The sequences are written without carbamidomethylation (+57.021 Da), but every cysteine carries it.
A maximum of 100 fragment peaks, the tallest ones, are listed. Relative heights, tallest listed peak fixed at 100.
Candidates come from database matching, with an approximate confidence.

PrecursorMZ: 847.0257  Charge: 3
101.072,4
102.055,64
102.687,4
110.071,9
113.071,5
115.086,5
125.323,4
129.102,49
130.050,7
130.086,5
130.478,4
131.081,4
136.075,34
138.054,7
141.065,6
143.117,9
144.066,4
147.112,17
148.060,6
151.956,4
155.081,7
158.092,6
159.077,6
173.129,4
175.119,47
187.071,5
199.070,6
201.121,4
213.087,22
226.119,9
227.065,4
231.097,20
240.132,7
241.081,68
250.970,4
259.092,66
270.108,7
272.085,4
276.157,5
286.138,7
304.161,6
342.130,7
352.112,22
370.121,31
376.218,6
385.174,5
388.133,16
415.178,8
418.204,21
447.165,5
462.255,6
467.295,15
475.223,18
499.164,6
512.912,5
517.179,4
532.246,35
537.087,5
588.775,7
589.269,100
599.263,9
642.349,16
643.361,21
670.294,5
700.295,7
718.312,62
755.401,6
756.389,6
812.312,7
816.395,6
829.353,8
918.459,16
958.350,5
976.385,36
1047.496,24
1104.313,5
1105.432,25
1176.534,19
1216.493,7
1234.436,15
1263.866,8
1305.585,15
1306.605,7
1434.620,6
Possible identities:
  KAGPLGGSSYEEEEEEEEGGGGGER, 0.99
Monoisotopic mass: 2538.0630 Da
Precursor error: -3.0 ppm
Matched intensity: 68%
Cleavages seen: 15 of 24
Organism: Homo sapiens
Precursor neutral mass: 2538.055 Da
Annotated peaks: 102.055 immonium E; 136.075 immonium Y; 155.081 int GP; 158.092 y1-NH3; 159.077 int EG-CO; 175.119 y1; 187.071 int EG; 226.119 int AGP; 231.097 int EE-CO; 240.132 b3-NH3; 241.081 int EE-H2O; 259.092 int EE; 286.138 y7-H2O²⁺; 304.161 y2; 370.121 int EEE-H2O; 388.133 int EEE; 415.178 y9-H2O²⁺; 418.204 y4; 467.295 b5; 475.223 y5; 532.246 y6; 588.775 b12²⁺; 589.269 y7; 700.295 y8-H2O; 718.312 y8; 755.401 b9; 829.353 y9-H2O; 918.459 b10; 976.385 y10; 1047.496 b11; 1105.432 y11; 1176.534 b12; 1216.493 y12-H2O; 1305.585 b13; 1434.620 b14

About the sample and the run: The specimen is from Homo sapiens. Recorded for this sample: run type: fraction series; material: post-mortem brain tissue; clinical group: dementia; fraction: ERLIC fraction 17. Proteins were digested with trypsin. Ions fragmented via HCD.